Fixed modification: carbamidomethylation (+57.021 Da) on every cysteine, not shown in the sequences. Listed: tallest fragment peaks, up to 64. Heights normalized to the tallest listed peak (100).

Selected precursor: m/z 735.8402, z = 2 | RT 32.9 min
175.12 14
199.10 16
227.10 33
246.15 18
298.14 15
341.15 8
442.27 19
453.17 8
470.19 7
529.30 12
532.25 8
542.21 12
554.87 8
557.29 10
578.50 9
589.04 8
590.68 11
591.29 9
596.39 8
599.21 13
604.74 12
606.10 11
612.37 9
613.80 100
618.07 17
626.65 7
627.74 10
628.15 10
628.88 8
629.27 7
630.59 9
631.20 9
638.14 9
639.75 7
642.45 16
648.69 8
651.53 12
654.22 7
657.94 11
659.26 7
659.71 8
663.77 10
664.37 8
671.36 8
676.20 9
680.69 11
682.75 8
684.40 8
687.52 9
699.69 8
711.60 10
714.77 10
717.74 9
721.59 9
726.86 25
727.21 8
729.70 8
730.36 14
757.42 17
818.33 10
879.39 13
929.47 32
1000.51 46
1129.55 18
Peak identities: y12(2+) = 613.80; y10 = 1000.51; y9 = 929.47; y4 = 442.27; y2 = 246.15; y11 = 1129.55; y7 = 757.42; int. PEA = 298.14; y1 = 175.12; b5 = 542.21; int. PEAGD = 470.19
Top hit: EDPEAGDDLSPVAR (99%)
Molecular formula: C60H95N17O26; From protein: AP2 domain transcription factor AP2XI-2 (AP2XI2, A0A125YJB8); Species: Toxoplasma gondii; Measured neutral mass: 1469.666 Da

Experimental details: The sample was prepared from Toxoplasma gondii ME49. The sample: extract: streptavidin enrichment of biotinylated proteins, in-gel tryptic digest. Digestion protease: trypsin.